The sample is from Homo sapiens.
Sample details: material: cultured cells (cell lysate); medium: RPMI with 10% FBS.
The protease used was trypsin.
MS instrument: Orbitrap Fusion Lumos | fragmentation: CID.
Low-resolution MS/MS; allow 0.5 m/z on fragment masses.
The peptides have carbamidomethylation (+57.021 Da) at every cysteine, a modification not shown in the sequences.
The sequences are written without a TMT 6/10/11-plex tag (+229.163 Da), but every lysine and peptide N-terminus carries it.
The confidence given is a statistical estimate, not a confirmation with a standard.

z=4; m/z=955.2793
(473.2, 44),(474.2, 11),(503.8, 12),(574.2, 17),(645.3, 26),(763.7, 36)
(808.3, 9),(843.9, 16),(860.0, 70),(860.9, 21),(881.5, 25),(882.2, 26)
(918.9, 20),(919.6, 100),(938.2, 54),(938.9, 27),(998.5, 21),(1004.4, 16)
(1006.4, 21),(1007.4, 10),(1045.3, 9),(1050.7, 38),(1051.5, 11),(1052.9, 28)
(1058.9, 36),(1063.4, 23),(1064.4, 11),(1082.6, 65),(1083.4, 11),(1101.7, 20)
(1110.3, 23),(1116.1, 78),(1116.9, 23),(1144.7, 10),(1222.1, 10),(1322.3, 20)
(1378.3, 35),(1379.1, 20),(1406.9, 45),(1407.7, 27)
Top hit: AYLRDFMYVSQDPKDQLLLGPTYATPK
Chance of being right: 90%
Modifications: only the fixed ones
Mass error: +3.9 ppm
Explained intensity: 63%
Cleavages seen: 9 of 26
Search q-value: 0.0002
Organism: Homo sapiens
Order not fixed by the main ion series: A1-D12, P13-D15, Q16-L18, P21-T22, P26-K27
Fragment annotation:
b25+++: 1116.1
b12++: 860.0
b24+++: 1082.6
b20+++: 938.2
b20++: 1406.9
y2+: 473.2
y15++: 1050.7
b15+++: 763.7
b23+++: 1058.9
b19++: 1378.3
y4+: 645.3
b18+++: 881.5
y8+: 1063.4
y7+: 1006.4
y3+: 574.2
y19+++ or b17+++: 843.9
b22+++: 1004.4
y7++: 503.8
y8+ 13C: 1064.4
y2+ 13C: 474.2
y7+ 13C: 1007.4
b15++: 1144.7
y5+: 808.3